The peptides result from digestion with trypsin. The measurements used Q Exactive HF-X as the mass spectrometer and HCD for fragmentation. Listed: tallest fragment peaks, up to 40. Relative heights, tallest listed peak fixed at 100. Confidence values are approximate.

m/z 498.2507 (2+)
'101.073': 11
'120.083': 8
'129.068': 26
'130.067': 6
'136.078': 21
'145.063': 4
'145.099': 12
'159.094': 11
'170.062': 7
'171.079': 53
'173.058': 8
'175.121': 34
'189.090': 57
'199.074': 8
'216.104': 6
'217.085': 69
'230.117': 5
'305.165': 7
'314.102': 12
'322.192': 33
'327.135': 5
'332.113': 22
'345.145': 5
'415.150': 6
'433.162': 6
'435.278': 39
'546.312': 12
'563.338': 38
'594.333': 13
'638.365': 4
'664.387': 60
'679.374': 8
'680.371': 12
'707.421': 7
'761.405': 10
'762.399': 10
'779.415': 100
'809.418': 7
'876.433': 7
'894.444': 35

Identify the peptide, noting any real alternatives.
TDDTQLFR (0.99)

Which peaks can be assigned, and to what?
101.073 = Q immonium, 120.083 = F immonium, 175.121 = y1, 189.090 = a2, 199.074 = b2-H2O, 217.085 = b2, 230.117 = internal TQ, 305.165 = y2-NH3, 314.102 = b3-H2O, 322.192 = y2, 327.135 = internal DTQ-H2O, 332.113 = b3, 345.145 = internal DTQ, 415.150 = b4-H2O, 433.162 = b4, 435.278 = y3, 546.312 = y4-NH3, 563.338 = y4, 664.387 = y5, 761.405 = y6-H2O, 779.415 = y6, 876.433 = y7-H2O, 894.444 = y7

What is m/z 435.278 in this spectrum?
For m/z 435.278, the assignment is y3: the last 3 residues (LFR), charge 1+.

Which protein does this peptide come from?
RNase adapter RapZ (rapZ, A0AAW9JZ18, Carnobacterium maltaromaticum), residues 160 to 167.

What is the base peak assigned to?
m/z 779.415 is labelled y6, which refers to the last 6 residues (DTQLFR), charge 1+.

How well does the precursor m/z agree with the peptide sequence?
The theoretical m/z is 498.2433, which gives an error of +14.9 ppm.